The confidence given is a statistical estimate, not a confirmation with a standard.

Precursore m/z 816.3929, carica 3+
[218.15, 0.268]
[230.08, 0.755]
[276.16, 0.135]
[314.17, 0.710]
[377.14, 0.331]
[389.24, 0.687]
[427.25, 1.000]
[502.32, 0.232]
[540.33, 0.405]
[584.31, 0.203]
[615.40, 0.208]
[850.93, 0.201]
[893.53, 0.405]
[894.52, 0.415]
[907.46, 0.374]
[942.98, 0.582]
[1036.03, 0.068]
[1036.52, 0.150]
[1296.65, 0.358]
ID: DNFWALFQEPAFDRYITDAK
Estimated probability: 0.90
Monoisotopic mass: 2446.1594 Da; Share of listed intensity explained: 39%; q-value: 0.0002; Neutral mass: 2446.157 Da; Order not shown by the fragments: D1-N2, F7-E9, P10-D18, A19-K20
Peaks accounted for: y2 (218.15); y11 (1296.65); y14^2+ (850.93); y15^2+ (907.46); y16^2+ (942.98); y17^2+ (1036.03); b2 (230.08); b3 (377.14)

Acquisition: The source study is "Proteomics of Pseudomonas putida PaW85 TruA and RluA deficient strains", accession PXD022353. The sample is from Pseudomonas putida KT2440. Experimental condition: strain: PaW85 (KT2440 isogenic); material: whole cells; genotype: truA deletion; medium: M9 glucose + casamino acids; time: mid-log phase. For digestion, trypsin was used. MS/MS acquired on LTQ Orbitrap XL.